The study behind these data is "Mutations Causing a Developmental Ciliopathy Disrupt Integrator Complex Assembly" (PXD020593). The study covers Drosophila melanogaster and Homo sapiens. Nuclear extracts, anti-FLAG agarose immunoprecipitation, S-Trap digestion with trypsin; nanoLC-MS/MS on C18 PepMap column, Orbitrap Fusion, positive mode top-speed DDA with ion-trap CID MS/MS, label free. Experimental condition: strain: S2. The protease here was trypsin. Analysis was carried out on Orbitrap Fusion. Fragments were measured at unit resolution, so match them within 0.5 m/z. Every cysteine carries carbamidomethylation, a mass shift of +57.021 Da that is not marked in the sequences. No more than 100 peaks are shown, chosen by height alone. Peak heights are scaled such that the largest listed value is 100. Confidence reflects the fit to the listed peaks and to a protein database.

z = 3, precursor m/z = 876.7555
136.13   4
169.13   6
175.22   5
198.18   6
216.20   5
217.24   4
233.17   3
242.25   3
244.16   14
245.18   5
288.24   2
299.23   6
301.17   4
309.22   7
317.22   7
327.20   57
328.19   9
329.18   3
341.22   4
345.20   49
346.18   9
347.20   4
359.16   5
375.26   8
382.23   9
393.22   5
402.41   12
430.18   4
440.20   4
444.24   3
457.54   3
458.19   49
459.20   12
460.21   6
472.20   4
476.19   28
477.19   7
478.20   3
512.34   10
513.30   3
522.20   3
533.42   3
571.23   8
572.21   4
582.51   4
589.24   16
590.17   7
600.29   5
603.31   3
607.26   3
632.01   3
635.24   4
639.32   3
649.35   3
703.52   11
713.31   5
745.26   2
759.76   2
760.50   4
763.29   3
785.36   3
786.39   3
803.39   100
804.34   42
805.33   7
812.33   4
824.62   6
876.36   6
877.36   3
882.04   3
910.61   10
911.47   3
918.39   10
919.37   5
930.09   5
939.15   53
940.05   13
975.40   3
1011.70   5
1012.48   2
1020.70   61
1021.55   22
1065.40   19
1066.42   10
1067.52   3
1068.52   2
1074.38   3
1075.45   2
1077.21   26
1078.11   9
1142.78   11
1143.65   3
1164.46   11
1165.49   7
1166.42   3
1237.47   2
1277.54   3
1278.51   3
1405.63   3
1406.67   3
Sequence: [+42.0106]-SGGTMLYGGDEIGALVFDPGHHSLR 0.99
Mods: acetylation on the N-terminus
Chemical formula: C115H174N32O37S
Calculated mass: 2627.2438 Da
Protein: Brahma associated protein 55kD (Bap55, Q7K012)
Residues: 2-26
Precursor neutral mass: 2627.245 Da
Order taken from the database: S1-G3, E11-I12, G13-A14, P19-G20
Labelled peaks:
ion	m/z
imm(Y)	136.13
b(2)-H2O	169.13
y(1)	175.22
b(3)	244.16
y(2)	288.24
b(4)-H2O	327.20
b(4)	345.20
y(3)	375.26
y(7) 2+	402.41
b(5)-H2O	458.19
b(5)-H2O iso1	459.20
b(5)	476.19
b(5) iso1	477.19
y(4)	512.34
y(4) iso1	513.30
b(6)-H2O	571.23
b(6)-H2O iso1	572.21
b(6)	589.24
b(6) iso1	590.17
y(5)	649.35
y(13) 2+	703.52
y(7)-H2O	785.36
y(7)-NH3	786.39
y(7)	803.39
y(7) iso1	804.34
y(15) 2+	824.62
y(16) 2+	882.04
y(17) 2+	910.61
y(8)	918.39
y(8) iso1	919.37
y(18) 2+	939.15
y(19) 2+	1020.70
y(9)	1065.40
y(9) iso1	1066.42
y(20) 2+	1077.21
y(21) 2+	1142.78
y(10)	1164.46
y(10) iso1	1165.49
y(11)	1277.54
y(11) iso1	1278.51
y(13)	1405.63
y(13) iso1	1406.67